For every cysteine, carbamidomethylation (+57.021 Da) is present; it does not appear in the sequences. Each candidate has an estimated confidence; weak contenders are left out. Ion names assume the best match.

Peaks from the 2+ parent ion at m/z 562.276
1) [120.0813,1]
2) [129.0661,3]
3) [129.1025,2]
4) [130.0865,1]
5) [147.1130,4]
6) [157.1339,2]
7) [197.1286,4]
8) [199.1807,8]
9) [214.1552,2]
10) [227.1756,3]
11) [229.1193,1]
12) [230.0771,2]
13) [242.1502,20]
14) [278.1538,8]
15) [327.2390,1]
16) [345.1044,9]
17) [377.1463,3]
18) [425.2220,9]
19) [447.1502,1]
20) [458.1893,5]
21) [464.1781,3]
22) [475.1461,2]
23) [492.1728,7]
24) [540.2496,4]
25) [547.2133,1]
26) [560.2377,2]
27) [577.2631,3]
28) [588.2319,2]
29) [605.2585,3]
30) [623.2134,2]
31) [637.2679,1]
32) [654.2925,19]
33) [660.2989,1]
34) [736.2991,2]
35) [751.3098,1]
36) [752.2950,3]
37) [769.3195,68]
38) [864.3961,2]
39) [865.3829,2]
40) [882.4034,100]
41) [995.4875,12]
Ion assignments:
m/z 882.40: y7
m/z 769.32: y6
m/z 242.15: b3
m/z 654.29: y5
m/z 995.49: y8
m/z 425.22: y3
m/z 345.10: internal DND
m/z 199.18: internal IL-28
m/z 278.15: y2
m/z 492.17: internal DNDF
m/z 458.19: internal LDND
m/z 147.11: y1
m/z 540.25: y4
m/z 377.15: internal NDF
m/z 129.07: b2
m/z 227.18: internal IL
m/z 752.30: y6-17
m/z 230.08: internal DN
m/z 865.38: y7-17
m/z 129.10: y1-18
m/z 214.16: a3
m/z 864.40: y7-18
m/z 229.12: internal LD
m/z 130.09: y1-17
m/z 120.08: Imm-F
m/z 637.27: y5-17
m/z 751.31: y6-18
Candidate: GAILDNDFMK (firm)
Calculated mass: 1122.5379 Da | Intensity explained: 91% | Cleavages seen: 8 of 9 | From protein: cGMP-dependent protein kinase (LOC113492093, A0A7E5VA99) | Protein positions: 170-179 | Organism: Trichoplusia ni | Order not shown by the fragments: G1-A2

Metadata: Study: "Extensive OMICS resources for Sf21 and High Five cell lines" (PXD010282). The study covers Spodoptera frugiperda and Trichoplusia ni. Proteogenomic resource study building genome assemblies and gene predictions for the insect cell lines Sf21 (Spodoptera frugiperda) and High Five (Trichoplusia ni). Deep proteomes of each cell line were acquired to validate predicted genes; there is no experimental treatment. Conditions of this sample: strain: High Five; material: cells; extract: tryptic peptides, high pH reversed-phase prefractionated; method: MaxQuant Andromeda peak list, HCD FTMS. The digest was prepared with trypsin. Fragments with a clear isotope pattern were recalculated as singly charged ions.